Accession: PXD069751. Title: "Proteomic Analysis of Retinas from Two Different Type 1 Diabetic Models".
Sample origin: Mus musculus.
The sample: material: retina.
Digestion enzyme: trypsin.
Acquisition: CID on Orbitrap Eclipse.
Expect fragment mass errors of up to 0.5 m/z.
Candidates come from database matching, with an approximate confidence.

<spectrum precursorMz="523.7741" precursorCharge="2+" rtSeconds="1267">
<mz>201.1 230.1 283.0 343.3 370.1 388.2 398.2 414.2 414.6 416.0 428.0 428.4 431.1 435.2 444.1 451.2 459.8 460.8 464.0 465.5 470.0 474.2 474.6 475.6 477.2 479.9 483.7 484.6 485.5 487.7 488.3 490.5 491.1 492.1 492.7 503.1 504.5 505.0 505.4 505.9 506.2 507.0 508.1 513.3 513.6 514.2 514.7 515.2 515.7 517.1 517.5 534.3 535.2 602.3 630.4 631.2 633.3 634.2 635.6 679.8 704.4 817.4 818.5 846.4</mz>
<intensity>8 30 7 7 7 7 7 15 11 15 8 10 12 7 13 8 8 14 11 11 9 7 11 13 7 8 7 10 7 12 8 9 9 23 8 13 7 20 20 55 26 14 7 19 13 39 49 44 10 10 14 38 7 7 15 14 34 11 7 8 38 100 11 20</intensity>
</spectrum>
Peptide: TQLAVCQQR
Probability correct: 0.99
Other contenders: none close
Modified residues: none; Mass error: -0.2 ppm; Matched intensity: 36%; Protein match: Peptidyl-prolyl cis-trans isomerase FKBP4 (Fkbp4, P30416); Residues: 391-399; Taxon: Mus musculus; Neutral mass: 1045.534 Da
Assigned peaks:
y3 +QQR: 431.1
y4 +C: 534.3
y5 +V: 633.3
y6 +A: 704.4
y7 +L: 817.4
b2 +TQ: 230.1
b3 +L: 343.3
b5 +AV: 513.3
b4 or y3-17: 414.2
precursor-18^2: 514.7
y4 iso1: 535.2
y5 iso1: 634.2
y7 iso1: 818.5